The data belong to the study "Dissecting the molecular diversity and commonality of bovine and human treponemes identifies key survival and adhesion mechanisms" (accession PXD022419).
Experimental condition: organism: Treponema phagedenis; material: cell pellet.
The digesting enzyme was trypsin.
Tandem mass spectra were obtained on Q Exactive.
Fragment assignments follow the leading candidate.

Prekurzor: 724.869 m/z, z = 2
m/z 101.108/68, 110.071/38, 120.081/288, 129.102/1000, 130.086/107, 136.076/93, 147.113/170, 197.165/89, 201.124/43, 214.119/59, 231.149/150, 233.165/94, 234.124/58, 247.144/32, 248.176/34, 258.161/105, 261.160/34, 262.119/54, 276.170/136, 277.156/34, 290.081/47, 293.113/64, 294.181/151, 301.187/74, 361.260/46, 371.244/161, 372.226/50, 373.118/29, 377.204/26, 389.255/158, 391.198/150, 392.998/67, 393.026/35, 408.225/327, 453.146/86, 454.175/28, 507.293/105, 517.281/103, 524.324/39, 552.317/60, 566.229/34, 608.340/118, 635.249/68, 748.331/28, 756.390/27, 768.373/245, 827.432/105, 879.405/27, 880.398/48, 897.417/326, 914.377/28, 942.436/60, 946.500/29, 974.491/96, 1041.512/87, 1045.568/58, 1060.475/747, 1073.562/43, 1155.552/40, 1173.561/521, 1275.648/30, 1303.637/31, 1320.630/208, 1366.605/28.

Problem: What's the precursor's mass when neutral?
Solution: Subtract 1.00728 from the m/z and multiply the result by 2: 1447.723 Da.

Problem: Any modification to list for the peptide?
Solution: Yes. The peptide carries the following: carbamidomethylation on C6.

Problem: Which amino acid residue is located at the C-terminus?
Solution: Lysine, K.

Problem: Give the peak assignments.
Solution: a1 = 101.108, imm. F = 120.081, y1-H2O = 129.102, y1-NH3 = 130.086, imm. Y = 136.076, y1 = 147.113, int TV = 201.124, int VN = 214.119, int FI-CO = 233.165, int NF-CO = 234.124, a2 = 248.176, b2-H2O = 258.161, int FI = 261.160, int NF = 262.119, b2 = 276.170, y2-NH3 = 277.156, int EC[Carbamidomethyl] = 290.081, int YE = 293.113, y2 = 294.181, a3 = 361.260, b3-H2O = 371.244, b3-NH3 = 372.226, b3 = 389.255, y3-NH3 = 391.198, y3 = 408.225, int YEC[Carbamidomethyl] = 453.146, y4 = 507.293, a4 = 524.324, b4 = 552.317, int IYEC[Carbamidomethyl] = 566.229, y5 = 608.340, y6 = 768.373, y7-H2O = 879.405, y7 = 897.417, b7 = 942.436, b8 = 1041.512, y8 = 1060.475, b9 = 1155.552, y9 = 1173.561, y10 = 1320.630

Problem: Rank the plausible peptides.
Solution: KFIYEC[Carbamidomethyl]TVNFK
Match confidence: 99%

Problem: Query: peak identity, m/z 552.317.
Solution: For m/z 552.317, the assignment is b4: the first 4 residues (KFIY), charge 1+.